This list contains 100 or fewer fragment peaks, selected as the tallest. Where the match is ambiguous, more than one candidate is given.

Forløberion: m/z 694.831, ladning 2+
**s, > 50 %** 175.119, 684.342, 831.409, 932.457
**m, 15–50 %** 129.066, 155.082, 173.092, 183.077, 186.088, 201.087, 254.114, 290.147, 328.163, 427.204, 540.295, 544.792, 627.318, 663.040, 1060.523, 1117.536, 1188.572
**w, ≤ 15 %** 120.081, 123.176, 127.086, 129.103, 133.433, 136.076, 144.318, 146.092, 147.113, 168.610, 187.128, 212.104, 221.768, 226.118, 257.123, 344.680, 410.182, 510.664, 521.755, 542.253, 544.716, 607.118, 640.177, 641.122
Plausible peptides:
#1 EAAGQTFGSLHDR: 99%
Elemental formula: C58H89N19O21; Cleavages seen: 11 of 12; From protein: TOG domain-containing protein (PTSG_11954, F2U418); Location: 2030-2042; Species: Salpingoeca rosetta
Peak identities: 175.119 (y1), 290.147 (y2), 427.204 (y3), 540.295 (y4), 627.318 (y5), 684.342 (y6), 831.409 (y7), 932.457 (y8), 1060.523 (y9), 1117.536 (y10), 1188.572 (y11), 201.087 (b2), 410.182 (y3-NH3), 521.755 (y9-H2O^2), 183.077 (b2-H2O), 254.114 (b3-H2O), 173.092 (a2), 129.066 (internal-AG), 186.088 (internal-GQ), 257.123 (internal-AGQ), 328.163 (internal-AAGQ), 120.081 (imm(F))

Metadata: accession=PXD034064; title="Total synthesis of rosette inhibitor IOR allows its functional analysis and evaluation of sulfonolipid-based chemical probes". The peptides come from proteins digested with trypsin.